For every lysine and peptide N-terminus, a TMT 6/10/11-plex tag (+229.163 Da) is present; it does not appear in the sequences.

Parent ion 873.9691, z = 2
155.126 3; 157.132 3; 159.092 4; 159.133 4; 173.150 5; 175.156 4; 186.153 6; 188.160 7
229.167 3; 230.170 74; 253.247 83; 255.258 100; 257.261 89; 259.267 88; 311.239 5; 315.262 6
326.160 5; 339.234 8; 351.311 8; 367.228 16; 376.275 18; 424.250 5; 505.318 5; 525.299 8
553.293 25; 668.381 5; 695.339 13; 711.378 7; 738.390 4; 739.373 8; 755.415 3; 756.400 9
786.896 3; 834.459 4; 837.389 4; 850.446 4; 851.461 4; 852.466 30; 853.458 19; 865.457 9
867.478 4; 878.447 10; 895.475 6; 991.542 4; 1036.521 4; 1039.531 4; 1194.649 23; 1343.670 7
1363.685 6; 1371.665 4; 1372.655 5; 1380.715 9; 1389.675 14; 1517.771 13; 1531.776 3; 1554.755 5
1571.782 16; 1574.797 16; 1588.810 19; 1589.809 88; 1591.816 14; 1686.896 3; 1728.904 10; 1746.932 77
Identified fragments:
376.275 y1
505.318 y2
668.381 y3
755.415 y4
852.466 y5
1194.649 y7
1380.715 y9
367.228 b1
424.250 b2
553.293 b3
739.373 b4
895.475 b5
1371.665 b9
738.390 y4-NH3
834.459 y5-H2O
991.542 y6-NH3
1363.685 y9-NH3
878.447 b5-NH3
339.234 a1
525.299 a3
711.378 a4
867.478 a5
1343.670 a9
865.457 prec-NH3++
1746.932 prec
159.092 imm(W)
230.170 whole tag
Sequence: HGEWRPSYEK - almost certain
Molecular formula: C74[13C]8H121N19[15N]2O21
Theoretical neutral mass: 1745.9255 Da
Error: -1.1 ppm
Intensity explained: 36%
Bonds covered: 9 of 9
Measured neutral mass: 1745.924 Da

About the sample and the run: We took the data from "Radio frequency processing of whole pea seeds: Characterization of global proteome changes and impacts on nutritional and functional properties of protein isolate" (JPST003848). Material from Lathyrus oleraceus subsp. oleraceus was analysed. The sample: material: seed protein isolate. Cleavage enzyme: trypsin. For these measurements the instrument was Q Exactive.